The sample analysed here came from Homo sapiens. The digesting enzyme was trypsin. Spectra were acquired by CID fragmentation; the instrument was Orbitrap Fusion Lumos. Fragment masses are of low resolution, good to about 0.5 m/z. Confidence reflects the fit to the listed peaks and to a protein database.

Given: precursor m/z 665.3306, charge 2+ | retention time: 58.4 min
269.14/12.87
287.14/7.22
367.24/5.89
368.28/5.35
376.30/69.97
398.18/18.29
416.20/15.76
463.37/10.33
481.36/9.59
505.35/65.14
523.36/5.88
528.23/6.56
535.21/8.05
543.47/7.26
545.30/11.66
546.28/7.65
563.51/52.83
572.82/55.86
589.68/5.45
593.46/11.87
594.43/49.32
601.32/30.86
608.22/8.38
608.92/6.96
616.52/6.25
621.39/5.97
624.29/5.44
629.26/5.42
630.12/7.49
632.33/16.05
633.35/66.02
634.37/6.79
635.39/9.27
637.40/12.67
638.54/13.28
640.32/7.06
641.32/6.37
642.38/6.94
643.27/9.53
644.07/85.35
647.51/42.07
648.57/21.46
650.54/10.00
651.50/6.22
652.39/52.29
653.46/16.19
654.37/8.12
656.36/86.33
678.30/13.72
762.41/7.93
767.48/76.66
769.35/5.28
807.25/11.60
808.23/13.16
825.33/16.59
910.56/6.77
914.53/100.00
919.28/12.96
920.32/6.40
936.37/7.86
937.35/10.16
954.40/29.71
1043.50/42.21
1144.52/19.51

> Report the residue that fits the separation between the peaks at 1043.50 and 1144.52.
The match is threonine (T): gap 101.02, residue mass 101.05.

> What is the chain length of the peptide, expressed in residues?
The peptide has 9 residues.

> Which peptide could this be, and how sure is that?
{"NATEFDFEK(tmt)": "secure"}

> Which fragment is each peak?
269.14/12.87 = b3-18
287.14/7.22 = b3
367.24/5.89 = ?
368.28/5.35 = ?
376.30/69.97 = y1
398.18/18.29 = b4-18
416.20/15.76 = b4
463.37/10.33 = ?
481.36/9.59 = ?
505.35/65.14 = y2
523.36/5.88 = ?
528.23/6.56 = ?
535.21/8.05 = ?
543.47/7.26 = ?
545.30/11.66 = b5-18
546.28/7.65 = ?
563.51/52.83 = ?
572.82/55.86 = y7^2+
589.68/5.45 = ?
593.46/11.87 = ?
594.43/49.32 = ?
601.32/30.86 = ?
608.22/8.38 = ?
608.92/6.96 = ?
616.52/6.25 = ?
621.39/5.97 = ?
624.29/5.44 = ?
629.26/5.42 = ?
630.12/7.49 = ?
632.33/16.05 = ?
633.35/66.02 = ?
634.37/6.79 = ?
635.39/9.27 = y3-17
637.40/12.67 = ?
638.54/13.28 = ?
640.32/7.06 = ?
641.32/6.37 = ?
642.38/6.94 = ?
643.27/9.53 = ?
644.07/85.35 = ?
647.51/42.07 = ?
648.57/21.46 = ?
650.54/10.00 = ?
651.50/6.22 = ?
652.39/52.29 = y3
653.46/16.19 = y3 iso1
654.37/8.12 = ?
656.36/86.33 = p-18^2+
678.30/13.72 = b6
762.41/7.93 = ?
767.48/76.66 = y4
769.35/5.28 = ?
807.25/11.60 = b7-18
808.23/13.16 = ?
825.33/16.59 = b7
910.56/6.77 = ?
914.53/100.00 = y5
919.28/12.96 = ?
920.32/6.40 = ?
936.37/7.86 = b8-18
937.35/10.16 = b8-17
954.40/29.71 = b8
1043.50/42.21 = y6
1144.52/19.51 = y7